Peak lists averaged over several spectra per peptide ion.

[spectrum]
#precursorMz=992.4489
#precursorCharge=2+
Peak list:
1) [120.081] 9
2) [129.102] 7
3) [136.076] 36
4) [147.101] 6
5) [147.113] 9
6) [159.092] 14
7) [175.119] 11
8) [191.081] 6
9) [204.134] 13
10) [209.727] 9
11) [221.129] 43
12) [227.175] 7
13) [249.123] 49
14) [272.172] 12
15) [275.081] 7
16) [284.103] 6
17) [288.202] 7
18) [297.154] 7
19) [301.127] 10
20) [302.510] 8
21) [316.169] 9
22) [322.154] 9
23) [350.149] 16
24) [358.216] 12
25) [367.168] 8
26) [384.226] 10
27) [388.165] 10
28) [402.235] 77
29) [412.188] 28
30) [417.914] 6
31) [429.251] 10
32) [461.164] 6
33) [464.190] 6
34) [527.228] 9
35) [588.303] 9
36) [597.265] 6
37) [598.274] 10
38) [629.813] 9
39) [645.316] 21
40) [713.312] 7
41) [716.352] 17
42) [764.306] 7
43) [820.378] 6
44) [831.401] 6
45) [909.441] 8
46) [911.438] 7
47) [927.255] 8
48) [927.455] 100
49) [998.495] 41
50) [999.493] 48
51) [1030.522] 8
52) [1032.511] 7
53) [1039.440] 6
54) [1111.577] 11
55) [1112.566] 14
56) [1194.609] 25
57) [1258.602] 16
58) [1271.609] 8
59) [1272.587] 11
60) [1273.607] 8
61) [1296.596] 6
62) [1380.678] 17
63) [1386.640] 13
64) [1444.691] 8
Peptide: TFYWN[Deamidated]C[Carbamidomethyl]LAPNAGGEPTGK 0.99
Modified residues: deamidation on N5 and carbamidomethylation on C6; Explained intensity: 65%; Cleavages seen: 13 of 17; Protein: Superoxide dismutase [Fe] (sodB, P0AGD3); Position in protein: 75-92; Species: Escherichia coli
Fragment ions: imm F = 120.081, y1-18 = 129.102, imm Y = 136.076, y1 = 147.113, imm W = 159.092, y2 = 204.134, a2 = 221.129, b2 = 249.123, internal-YW-28 = 322.154, internal-YW = 350.149, y4-18 = 384.226, y4 = 402.235, b3 = 412.188, y6 = 588.303, b4 = 598.274, y7 = 645.316, y8 = 716.352, y10-18 = 909.441, y10 = 927.455, y11 = 998.495, y11 isotope = 999.493, b8-18 = 1039.440, y12 = 1111.577, y12 isotope = 1112.566, y13 = 1271.609, y14 = 1386.640

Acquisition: The material is from Escherichia coli. Dissociation method: HCD.